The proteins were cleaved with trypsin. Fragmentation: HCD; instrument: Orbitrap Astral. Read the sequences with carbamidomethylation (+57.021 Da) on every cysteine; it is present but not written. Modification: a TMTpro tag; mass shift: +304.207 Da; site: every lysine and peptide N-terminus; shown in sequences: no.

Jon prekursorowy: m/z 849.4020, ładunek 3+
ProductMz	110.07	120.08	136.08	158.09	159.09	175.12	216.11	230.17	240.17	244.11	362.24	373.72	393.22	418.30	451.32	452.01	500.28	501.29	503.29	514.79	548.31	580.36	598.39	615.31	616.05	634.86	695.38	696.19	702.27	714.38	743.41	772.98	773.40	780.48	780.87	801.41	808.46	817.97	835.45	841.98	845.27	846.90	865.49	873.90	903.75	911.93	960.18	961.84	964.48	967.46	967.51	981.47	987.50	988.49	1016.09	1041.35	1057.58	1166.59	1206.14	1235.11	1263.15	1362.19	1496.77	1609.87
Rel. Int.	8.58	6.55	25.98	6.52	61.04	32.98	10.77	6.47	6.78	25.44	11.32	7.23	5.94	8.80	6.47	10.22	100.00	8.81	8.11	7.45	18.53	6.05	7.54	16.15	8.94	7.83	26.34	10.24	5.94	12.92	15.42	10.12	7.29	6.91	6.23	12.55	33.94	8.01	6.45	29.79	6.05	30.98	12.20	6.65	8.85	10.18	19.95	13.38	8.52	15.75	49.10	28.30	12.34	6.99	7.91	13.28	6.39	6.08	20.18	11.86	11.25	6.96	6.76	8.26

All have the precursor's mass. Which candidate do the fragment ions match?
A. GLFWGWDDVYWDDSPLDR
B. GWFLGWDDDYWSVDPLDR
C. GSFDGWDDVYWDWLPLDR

Answer B: GWFLGWDDDYWSVDPLDR.

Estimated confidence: almost certain, 99%
Fragment assignments:
120.08: immonium F
136.08: immonium Y
158.09: y1-NH3
159.09: immonium W
175.12: y1
216.11: internal GW-CO
244.11: internal GW
362.24: b1
500.28: y4
548.31: b2
615.31: y5
695.38: b3
714.38: y6
780.48: a4
801.41: y7
808.46: b4
865.49: b5
1166.59: b7